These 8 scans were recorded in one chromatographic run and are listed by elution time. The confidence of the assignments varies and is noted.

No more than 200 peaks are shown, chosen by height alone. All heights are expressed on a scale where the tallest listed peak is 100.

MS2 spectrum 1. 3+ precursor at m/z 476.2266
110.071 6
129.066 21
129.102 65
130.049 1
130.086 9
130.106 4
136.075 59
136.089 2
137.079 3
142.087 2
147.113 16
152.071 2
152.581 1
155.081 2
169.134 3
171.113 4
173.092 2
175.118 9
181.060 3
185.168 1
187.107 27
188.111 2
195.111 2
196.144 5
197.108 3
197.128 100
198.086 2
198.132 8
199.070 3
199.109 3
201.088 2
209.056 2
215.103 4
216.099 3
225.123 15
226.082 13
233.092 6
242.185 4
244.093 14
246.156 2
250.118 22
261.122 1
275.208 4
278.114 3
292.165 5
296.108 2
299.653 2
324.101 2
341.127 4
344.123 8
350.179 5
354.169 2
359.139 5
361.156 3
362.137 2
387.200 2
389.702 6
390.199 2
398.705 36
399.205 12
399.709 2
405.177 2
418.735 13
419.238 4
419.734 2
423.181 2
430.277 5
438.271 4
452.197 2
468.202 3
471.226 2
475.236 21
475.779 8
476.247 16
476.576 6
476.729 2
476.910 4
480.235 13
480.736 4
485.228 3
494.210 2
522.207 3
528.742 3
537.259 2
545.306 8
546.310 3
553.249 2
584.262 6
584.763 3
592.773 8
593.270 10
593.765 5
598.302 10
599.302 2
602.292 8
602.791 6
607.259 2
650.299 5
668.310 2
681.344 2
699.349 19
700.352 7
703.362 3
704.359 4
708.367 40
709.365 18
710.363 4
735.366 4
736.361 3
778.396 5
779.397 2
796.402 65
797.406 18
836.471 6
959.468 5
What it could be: {"EIE[-18.0106]NYPTC[+57.0215]YKK": "85%", "none of these": "15%"}
Peak assignments: 129.102: y1-H2O, 130.086: y1-NH3, 130.106: y1-H2O isotope, 136.075: Imm-Y, 137.079: Imm-Y isotope, 147.113: y1, 225.123: b2-H2O, 275.208: y2, 299.653: y4 2+, 341.127: PTC[+57.0215]-H2O internal, 350.179: y5 2+, 354.169: b3, 359.139: PTC[+57.0215] internal, 389.702: y6-H2O 2+, 398.705: y6 2+, 399.205: y6 2+ isotope, 399.709: y6 2+ 2nd isotope, 438.271: y3, 452.197: C[+57.0215]YK internal, 471.226: y7-H2O 2+, 480.235: y7 2+, 480.736: y7 2+ isotope, 528.742: y8-NH3 2+, 537.259: y8 2+, 584.262: y9-NH3 2+, 584.763: y9-NH3 2+ isotope, 592.773: y9 2+, 593.270: y9 2+ isotope, 598.302: y4, 599.302: y4 isotope, 650.299: PTC[+57.0215]YK internal, 681.344: y5-H2O, 699.349: y5, 700.352: y5 isotope, 778.396: y6-H2O, 779.397: y6-H2O isotope, 796.402: y6, 797.406: y6 isotope, 959.468: y7

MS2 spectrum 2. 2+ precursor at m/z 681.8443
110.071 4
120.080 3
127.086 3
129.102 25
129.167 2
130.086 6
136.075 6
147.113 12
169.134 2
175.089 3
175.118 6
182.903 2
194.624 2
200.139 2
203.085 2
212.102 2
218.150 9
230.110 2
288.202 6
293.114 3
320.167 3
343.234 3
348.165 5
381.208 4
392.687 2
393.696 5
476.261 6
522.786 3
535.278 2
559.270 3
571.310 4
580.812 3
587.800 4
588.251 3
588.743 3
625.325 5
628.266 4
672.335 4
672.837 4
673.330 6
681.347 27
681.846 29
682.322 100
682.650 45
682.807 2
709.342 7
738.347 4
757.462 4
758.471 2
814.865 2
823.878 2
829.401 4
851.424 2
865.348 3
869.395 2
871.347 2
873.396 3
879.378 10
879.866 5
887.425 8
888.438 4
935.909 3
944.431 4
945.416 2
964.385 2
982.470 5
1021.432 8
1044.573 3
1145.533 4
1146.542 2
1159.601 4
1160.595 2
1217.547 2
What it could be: {"LD[-18.0106]HKFDLMYAK": "85%", "none of these": "15%"}
Peak assignments: 110.071: Imm-H, 120.080: Imm-F, 129.102: y1-H2O, 130.086: y1-NH3, 136.075: Imm-Y, 147.113: y1, 200.139: y2-H2O, 218.150: y2, 320.167: a3, 348.165: b3, 381.208: y3, 476.261: b4, 625.325: y5, 672.837: parent-H2O 2+, 673.330: parent-NH3 2+, 738.347: b6, 851.424: b7, 887.425: y7, 982.470: b8, 1145.533: b9, 1146.542: b9 isotope

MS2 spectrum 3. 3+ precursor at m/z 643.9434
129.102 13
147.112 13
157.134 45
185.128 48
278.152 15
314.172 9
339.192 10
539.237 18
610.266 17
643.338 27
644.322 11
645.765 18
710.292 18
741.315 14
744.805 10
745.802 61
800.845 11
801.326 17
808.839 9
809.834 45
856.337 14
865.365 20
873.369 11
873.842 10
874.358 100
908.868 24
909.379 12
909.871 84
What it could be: {"LAEQAE[-18.0106]RYDDM[+15.9949]ATC[+57.0215]MK": "30%", "LAEQAERYD[-18.0106]DM[+15.9949]ATC[+57.0215]MK": "25%", "LAEQAERYDD[-18.0106]M[+15.9949]ATC[+57.0215]MK": "25%", "none of these": "20%"}
The doubt is over which residue is modified.
Peak assignments, assuming the first: 129.102: y1-H2O, 147.112: y1, 157.134: a2, 185.128: b2, 278.152: y2, 314.172: b3, 539.237: y4, 610.266: y5, 744.805: y12 2+, 808.839: y13 2+, 908.868: y15 2+

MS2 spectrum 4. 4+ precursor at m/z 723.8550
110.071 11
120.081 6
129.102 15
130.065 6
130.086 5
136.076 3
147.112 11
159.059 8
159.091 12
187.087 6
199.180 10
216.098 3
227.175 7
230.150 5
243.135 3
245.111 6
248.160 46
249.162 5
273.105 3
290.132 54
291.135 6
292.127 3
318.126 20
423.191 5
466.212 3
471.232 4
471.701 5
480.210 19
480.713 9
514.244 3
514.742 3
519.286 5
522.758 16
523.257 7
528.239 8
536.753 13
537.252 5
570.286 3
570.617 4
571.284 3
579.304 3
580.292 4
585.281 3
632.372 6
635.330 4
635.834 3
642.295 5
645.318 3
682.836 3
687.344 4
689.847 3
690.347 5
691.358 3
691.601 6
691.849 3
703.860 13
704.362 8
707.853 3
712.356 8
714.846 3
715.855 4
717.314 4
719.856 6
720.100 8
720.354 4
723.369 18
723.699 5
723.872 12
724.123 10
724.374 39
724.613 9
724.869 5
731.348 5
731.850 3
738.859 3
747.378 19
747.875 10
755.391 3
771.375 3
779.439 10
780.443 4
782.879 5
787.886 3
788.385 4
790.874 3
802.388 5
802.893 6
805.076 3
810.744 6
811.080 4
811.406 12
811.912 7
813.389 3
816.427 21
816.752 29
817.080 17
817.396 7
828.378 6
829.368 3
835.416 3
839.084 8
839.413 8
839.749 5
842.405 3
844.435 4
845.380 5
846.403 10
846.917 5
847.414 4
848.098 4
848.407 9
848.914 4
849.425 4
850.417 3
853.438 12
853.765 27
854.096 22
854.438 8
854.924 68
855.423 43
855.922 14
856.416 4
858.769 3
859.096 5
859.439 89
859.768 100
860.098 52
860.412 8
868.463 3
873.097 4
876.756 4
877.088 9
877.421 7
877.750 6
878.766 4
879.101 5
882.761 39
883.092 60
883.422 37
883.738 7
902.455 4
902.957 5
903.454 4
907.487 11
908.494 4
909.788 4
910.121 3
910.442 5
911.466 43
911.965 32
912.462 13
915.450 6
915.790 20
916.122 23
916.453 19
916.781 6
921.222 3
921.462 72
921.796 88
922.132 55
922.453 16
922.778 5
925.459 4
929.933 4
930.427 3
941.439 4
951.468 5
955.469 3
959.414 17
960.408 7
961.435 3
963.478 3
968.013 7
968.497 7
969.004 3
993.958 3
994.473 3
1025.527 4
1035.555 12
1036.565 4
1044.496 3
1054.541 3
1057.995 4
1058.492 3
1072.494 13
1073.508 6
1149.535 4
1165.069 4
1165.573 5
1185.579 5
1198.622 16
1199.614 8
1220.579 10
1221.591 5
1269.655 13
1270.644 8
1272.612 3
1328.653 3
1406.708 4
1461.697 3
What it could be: {"M[+15.9949]WEN[-17.0265]RQNLLSQSHAYQQFLRDTK": "15%", "M[+15.9949]WENRQN[-17.0265]LLSQSHAYQQFLRDTK": "15%", "none of these": "70%"}
The doubt is over which residue is modified.
Peak assignments, assuming the first: 110.071: Imm-H, 120.081: Imm-F, 129.102: y1-H2O, 130.086: y1-NH3, 136.076: Imm-Y, 147.112: y1, 159.091: Imm-W, 230.150: y2-H2O, 248.160: y2, 249.162: y2 isotope, 519.286: y4, 570.286: y14 3+, 570.617: y14 3+ isotope, 632.372: y5, 635.330: y10 2+, 635.834: y10 2+ isotope, 703.860: y11 2+, 704.362: y11 2+ isotope, 707.853: parent-CH4SO 4+, 738.859: y12-NH3 2+, 747.378: y12 2+, 747.875: y12 2+ isotope, 779.439: y6, 780.443: y6 isotope, 802.388: y13-H2O 2+, 802.893: y13-NH3 2+, 810.744: y20 3+, 811.080: y20 3+ isotope, 811.406: y13 2+, 811.912: y13 2+ isotope, 846.403: y14-NH3 2+, 853.765: y21 3+, 854.096: y21 3+ isotope, 854.438: y21 3+ 2nd isotope, 854.924: y14 2+, 855.423: y14 2+ isotope, 855.922: y14 2+ 2nd isotope, 902.455: y15-H2O 2+, 902.957: y15-NH3 2+, 903.454: y15-NH3 2+ isotope, 907.487: y7, 908.494: y7 isotope, 911.466: y15 2+, 911.965: y15 2+ isotope, 912.462: y15 2+ 2nd isotope, 915.790: y22 3+, 916.122: y22 3+ isotope, 916.453: y22 3+ 2nd isotope, 916.781: y22 3+ 3rd isotope, 968.013: y16 2+, 1035.555: y8, 1036.565: y8 isotope, 1198.622: y9, 1199.614: y9 isotope, 1269.655: y10, 1406.708: y11

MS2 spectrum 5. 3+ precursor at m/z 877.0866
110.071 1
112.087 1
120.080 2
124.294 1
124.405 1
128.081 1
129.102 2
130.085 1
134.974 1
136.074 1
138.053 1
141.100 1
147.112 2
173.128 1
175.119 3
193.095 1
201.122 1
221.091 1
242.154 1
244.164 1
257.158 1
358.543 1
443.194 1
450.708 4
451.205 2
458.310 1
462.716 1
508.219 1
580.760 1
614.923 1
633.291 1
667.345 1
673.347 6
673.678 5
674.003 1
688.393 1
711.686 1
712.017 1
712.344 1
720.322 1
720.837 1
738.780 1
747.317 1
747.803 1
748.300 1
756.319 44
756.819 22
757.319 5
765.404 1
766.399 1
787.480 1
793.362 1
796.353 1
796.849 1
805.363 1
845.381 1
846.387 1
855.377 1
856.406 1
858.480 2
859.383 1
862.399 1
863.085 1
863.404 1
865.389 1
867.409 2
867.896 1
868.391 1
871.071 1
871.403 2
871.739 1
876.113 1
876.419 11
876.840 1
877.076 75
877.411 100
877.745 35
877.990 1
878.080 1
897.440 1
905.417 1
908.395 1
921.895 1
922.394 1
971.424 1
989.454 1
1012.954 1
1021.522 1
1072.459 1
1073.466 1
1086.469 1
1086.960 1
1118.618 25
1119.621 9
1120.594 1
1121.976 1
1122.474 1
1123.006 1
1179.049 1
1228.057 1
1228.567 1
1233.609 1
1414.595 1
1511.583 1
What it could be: {"GYFEDRRPSANCDPYAVTEAIVR": "90%"}
Peak assignments: 112.087: Imm-R-NH3, 120.080: Imm-F, 136.074: Imm-Y, 173.128: VT-CO internal, 175.119: y1, 193.095: a2, 201.122: VT internal, 221.091: b2, 257.158: y2-NH3, 458.310: y4, 462.716: b7 2+, 688.393: y6, 747.317: b13-H2O 2+, 747.803: b13-NH3 2+, 748.300: b13-NH3 2+ isotope, 756.319: b13 2+, 756.819: b13 2+ isotope, 757.319: b13 2+ 2nd isotope, 787.480: y7, 871.071: parent-H2O 3+, 871.403: parent-H2O 3+ isotope, 871.739: parent-H2O 3+ 2nd isotope, 921.895: b16 2+, 922.394: b16 2+ isotope, 971.424: b17 2+, 1012.954: b18-H2O 2+, 1086.469: b19 2+, 1118.618: y10, 1119.621: y10 isotope, 1121.976: b20 2+, 1122.474: b20 2+ isotope, 1228.057: b22 2+, 1228.567: b22 2+ isotope

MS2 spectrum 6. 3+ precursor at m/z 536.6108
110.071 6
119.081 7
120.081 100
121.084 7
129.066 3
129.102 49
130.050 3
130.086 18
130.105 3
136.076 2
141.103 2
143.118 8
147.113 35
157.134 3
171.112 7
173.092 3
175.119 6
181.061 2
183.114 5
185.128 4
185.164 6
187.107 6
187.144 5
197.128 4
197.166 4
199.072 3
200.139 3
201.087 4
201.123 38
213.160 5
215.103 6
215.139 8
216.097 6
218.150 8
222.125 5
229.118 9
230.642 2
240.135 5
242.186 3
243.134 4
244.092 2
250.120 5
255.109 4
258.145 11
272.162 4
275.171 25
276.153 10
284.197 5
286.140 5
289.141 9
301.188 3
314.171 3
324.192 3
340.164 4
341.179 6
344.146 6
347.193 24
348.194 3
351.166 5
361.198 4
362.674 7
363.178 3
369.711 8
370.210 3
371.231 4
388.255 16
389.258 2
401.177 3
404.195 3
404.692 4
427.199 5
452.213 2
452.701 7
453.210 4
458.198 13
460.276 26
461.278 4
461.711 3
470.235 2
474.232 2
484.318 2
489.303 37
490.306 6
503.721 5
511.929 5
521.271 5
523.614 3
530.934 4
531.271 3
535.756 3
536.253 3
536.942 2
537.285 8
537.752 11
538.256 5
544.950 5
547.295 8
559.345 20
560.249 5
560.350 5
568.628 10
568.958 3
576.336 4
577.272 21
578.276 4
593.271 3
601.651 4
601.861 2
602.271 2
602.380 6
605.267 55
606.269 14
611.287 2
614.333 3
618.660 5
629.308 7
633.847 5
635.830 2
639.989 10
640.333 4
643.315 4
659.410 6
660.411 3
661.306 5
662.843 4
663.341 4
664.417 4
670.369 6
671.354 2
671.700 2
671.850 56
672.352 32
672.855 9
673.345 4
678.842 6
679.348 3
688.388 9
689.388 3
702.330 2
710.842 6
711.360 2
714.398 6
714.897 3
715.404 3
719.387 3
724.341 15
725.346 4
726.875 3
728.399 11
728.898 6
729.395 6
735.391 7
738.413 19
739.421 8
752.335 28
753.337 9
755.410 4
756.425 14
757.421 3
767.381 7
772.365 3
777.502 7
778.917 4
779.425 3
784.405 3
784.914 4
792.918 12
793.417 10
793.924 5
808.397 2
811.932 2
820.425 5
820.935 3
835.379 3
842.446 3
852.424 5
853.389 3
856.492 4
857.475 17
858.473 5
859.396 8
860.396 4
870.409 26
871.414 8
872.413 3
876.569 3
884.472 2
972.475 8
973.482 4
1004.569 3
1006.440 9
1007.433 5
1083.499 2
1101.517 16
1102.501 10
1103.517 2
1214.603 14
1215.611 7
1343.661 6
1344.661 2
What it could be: {"DREGFFT[-18.0106]NGLTLGAK": "85%", "none of these": "15%"}
Peak assignments: 120.081: Imm-F, 121.084: Imm-F isotope, 129.102: y1-H2O, 130.086: y1-NH3, 130.105: y1-H2O isotope, 147.113: y1, 200.139: y2-H2O, 201.123: y2-NH3, 218.150: y2, 255.109: b2-NH3, 258.145: y3-NH3, 272.162: GLT internal, 275.171: y3, 371.231: y4-NH3, 388.255: y4, 389.258: y4 isotope, 401.177: b3, 458.198: b4, 489.303: y5, 490.306: y5 isotope, 503.721: b9 2+, 530.934: parent-NH3 3+, 531.271: parent-NH3 3+ isotope, 577.272: a5, 578.276: a5 isotope, 602.271: b11-NH3 2+, 605.267: b5, 606.269: b5 isotope, 659.410: y7, 660.411: y7 isotope, 724.341: a6, 725.346: a6 isotope, 752.335: b6, 753.337: b6 isotope, 756.425: y8-NH3, 835.379: b7, 856.492: y9, 1006.440: b9, 1101.517: b10-H2O, 1102.501: b10-NH3

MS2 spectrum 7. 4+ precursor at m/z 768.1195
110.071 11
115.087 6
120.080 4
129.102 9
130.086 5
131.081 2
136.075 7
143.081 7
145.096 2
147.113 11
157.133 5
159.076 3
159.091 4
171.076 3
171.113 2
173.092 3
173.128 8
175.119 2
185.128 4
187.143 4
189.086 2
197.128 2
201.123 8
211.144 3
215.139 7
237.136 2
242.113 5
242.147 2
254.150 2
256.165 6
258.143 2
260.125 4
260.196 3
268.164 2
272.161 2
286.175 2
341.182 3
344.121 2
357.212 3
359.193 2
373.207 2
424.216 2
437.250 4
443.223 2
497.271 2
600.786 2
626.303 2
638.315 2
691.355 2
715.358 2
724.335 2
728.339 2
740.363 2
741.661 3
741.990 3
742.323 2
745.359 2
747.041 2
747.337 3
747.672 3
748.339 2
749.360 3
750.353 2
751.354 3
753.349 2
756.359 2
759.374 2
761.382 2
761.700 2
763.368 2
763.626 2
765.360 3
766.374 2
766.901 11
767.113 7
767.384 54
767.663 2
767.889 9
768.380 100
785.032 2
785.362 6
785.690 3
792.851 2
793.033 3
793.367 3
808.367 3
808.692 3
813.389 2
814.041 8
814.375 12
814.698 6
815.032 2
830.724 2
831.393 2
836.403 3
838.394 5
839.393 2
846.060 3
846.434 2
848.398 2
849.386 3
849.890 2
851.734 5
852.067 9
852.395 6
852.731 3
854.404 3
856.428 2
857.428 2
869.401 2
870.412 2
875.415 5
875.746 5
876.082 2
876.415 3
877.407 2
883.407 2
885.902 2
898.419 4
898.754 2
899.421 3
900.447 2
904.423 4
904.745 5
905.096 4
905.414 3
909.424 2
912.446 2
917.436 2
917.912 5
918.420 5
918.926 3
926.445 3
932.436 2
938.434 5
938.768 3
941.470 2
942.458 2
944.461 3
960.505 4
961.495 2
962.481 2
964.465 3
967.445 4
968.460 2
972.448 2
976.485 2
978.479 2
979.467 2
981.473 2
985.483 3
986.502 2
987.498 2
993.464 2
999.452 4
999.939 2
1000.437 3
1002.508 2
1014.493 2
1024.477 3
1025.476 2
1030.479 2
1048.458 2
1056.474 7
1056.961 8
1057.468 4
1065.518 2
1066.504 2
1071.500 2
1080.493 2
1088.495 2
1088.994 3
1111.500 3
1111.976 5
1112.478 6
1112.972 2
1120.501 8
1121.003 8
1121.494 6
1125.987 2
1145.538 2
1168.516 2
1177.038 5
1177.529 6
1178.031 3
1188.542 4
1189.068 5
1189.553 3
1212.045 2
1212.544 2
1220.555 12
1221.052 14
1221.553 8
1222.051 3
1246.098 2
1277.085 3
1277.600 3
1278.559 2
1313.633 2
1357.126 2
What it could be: {"AALTSALSIQNYHLEC[+57.0215]TETQAWM[+15.9949]REK at M+2": "70%", "AALTSALSIQNYHLEC[+57.0215]TETQAW[+15.9949]MREK at M+2": "25%"}
The doubt is over which residue is modified.
Peak assignments, assuming the first: 110.071: Imm-H, 115.087: a2, 129.102: y1-H2O, 130.086: y1-NH3, 131.081: SA-CO internal, 136.075: Imm-Y, 143.081: b2, 147.113: y1, 157.133: AL-CO internal, 159.076: SA internal, 159.091: Imm-W, 171.076: TS-H2O internal, 173.128: LS-CO internal, 185.128: AL internal, 187.143: LT-CO internal, 189.086: TS internal, 197.128: LT-H2O internal, 201.123: LS internal, 215.139: LT internal, 242.113: TSA-H2O internal, 254.150: SAL-H2O internal, 256.165: b3, 258.143: y2-H2O, 260.125: TSA internal, 268.164: ALT-H2O internal, 272.161: SAL internal, 286.175: ALT internal, 357.212: b4, 359.193: SALS internal, 373.207: ALTS internal, 443.223: SIQN internal, 497.271: b6-H2O, 747.337: y17 3+, 747.672: y17 3+ isotope, 763.368: parent-NH3 4+, 763.626: parent-NH3 4+ isotope, 765.360: y5, 785.032: y18 3+, 785.362: y18 3+ isotope, 785.690: y18 3+ 2nd isotope, 792.851: y12 2+, 814.041: y19 3+, 814.375: y19 3+ isotope, 836.403: y6, 849.386: y13 2+, 849.890: y13 2+ isotope, 851.734: y20 3+, 852.067: y20 3+ isotope, 852.395: y20 3+ 2nd isotope, 852.731: y20 3+ 3rd isotope, 875.415: y21 3+, 875.746: y21 3+ isotope, 876.082: y21 3+ 2nd isotope, 876.415: y21 3+ 3rd isotope, 904.423: y22 3+, 917.912: y14 2+, 918.420: y14 2+ isotope, 918.926: y14 2+ 2nd isotope, 964.465: y7, 967.445: y15-CH4SO 2+, 993.464: b18-NH3 2+, 999.452: y15 2+, 1056.474: y16 2+, 1065.518: y8, 1088.495: y17-CH4SO 2+, 1088.994: y17-CH4SO 2+ isotope, 1111.500: y17-H2O 2+, 1111.976: y17-NH3 2+, 1112.478: y17-NH3 2+ isotope, 1112.972: y17-NH3 2+ 2nd isotope, 1120.501: y17 2+, 1121.003: y17 2+ isotope, 1168.516: y18-NH3 2+, 1177.038: y18 2+, 1212.045: y19-NH3 2+, 1212.544: y19-NH3 2+ isotope, 1220.555: y19 2+, 1221.052: y19 2+ isotope, 1221.553: y19 2+ 2nd isotope, 1222.051: y19 2+ 3rd isotope, 1277.085: y20 2+, 1278.559: y10-NH3

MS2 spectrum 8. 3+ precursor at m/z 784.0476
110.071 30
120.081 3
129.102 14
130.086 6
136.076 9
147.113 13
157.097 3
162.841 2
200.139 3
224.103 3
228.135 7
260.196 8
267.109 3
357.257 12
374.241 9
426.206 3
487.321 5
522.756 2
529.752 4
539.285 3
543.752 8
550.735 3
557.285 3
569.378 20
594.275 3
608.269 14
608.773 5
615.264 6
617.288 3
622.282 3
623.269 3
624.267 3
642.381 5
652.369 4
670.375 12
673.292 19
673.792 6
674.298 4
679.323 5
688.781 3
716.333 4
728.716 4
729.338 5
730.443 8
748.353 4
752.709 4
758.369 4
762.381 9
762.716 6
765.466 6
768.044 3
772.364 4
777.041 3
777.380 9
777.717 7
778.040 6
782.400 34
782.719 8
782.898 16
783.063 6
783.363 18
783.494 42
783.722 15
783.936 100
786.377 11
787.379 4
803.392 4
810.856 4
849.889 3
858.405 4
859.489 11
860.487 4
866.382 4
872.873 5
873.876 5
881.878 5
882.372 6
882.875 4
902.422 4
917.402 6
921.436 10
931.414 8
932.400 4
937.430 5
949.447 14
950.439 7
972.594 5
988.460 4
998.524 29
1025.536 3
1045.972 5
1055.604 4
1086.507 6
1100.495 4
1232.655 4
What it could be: {"TREGNDLYHEM[+31.9898]IESGVINLK": "90%"}
Peak assignments: 110.071: Imm-H, 129.102: y1-H2O, 130.086: y1-NH3, 136.076: Imm-Y, 147.113: y1, 260.196: y2, 374.241: y3, 426.206: b4-H2O, 487.321: y4, 543.752: b9 2+, 608.269: b10 2+, 608.773: b10 2+ isotope, 673.292: b6, 674.298: b6 isotope, 730.443: y7, 778.040: parent-H2O 3+, 786.377: b7, 787.379: b7 isotope, 810.856: b13 2+, 859.489: y8, 860.487: y8 isotope, 931.414: b8-H2O, 932.400: b16 2+, 949.447: b8, 1045.972: b18 2+, 1086.507: b9

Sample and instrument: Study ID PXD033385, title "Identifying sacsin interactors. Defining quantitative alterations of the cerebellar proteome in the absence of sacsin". Organisms in this study: Homo sapiens and Mus musculus. Experimental condition: strain: C57BL/6; material: cerebellum; genotype: Sacs knockout; extract: whole tissue lysate (8 M urea); method: Orbitrap Exploris 480. Peptides were generated by digestion with trypsin. The spectra were recorded with HCD fragmentation.